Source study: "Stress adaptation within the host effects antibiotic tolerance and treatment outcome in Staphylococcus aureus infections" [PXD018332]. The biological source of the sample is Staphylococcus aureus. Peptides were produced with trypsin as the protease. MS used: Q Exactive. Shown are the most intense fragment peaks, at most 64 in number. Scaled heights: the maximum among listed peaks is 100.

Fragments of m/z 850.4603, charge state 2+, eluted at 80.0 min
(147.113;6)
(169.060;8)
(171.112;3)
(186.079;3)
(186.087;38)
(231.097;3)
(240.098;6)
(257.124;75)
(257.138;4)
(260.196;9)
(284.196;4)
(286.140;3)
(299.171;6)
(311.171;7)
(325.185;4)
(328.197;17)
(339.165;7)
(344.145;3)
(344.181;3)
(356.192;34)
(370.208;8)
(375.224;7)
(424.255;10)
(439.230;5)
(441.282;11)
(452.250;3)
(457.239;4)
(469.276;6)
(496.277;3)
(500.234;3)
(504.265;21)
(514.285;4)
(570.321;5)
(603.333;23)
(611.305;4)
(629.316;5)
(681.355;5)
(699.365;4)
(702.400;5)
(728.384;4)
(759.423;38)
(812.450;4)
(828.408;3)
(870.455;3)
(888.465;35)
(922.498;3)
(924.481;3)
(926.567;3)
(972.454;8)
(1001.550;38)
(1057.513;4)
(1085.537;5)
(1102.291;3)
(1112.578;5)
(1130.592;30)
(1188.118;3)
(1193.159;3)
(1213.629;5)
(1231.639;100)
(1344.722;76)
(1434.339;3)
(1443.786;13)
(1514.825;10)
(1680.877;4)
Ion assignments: 147.113 (y1 +K); 260.196 (y2 +I); 375.224 (y3 +D); 504.265 (y4 +E); 603.333 (y5 +V); 702.400 (y6 +V); 759.423 (y7 +G); 888.465 (y8 +E); 1001.550 (y9 +I); 1130.592 (y10 +E); 1231.639 (y11 +T); 1344.722 (y12 +I); 1443.786 (y13 +V); 1514.825 (y14 +A); 186.087 (b2 +GQ); 257.124 (b3 +A); 356.192 (b4 +V); 469.276 (b5 +I); 570.321 (b6 +T); 699.365 (b7 +E); 812.450 (b8 +I); 870.455 (y8-H2O); 1112.578 (y10-H2O); 1213.629 (y11-H2O); 169.060 (b2-NH3); 240.098 (b3-NH3); 339.165 (b4-NH3); 452.250 (b5-NH3); 681.355 (b7-H2O); 328.197 (a4); 441.282 (a5); 171.112 (int. AV); 231.097 (int. TE); 284.196 (int. AVI); 286.140 (int. EGV); 299.171 (int. QAV); 344.145 (int. VED); 344.181 (int. ITE)
Putative peptide: GQAVITEIEGVVEDIK
Assignment confidence: near certain
PTMs: none | Formula: C74H126N18O27 | Calculated mass: 1698.9040 Da | Matched intensity: 86% | Bonds covered: 14 of 15 | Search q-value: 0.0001 | Measured neutral mass: 1698.906 Da | Stretches of unproven order: G1-Q2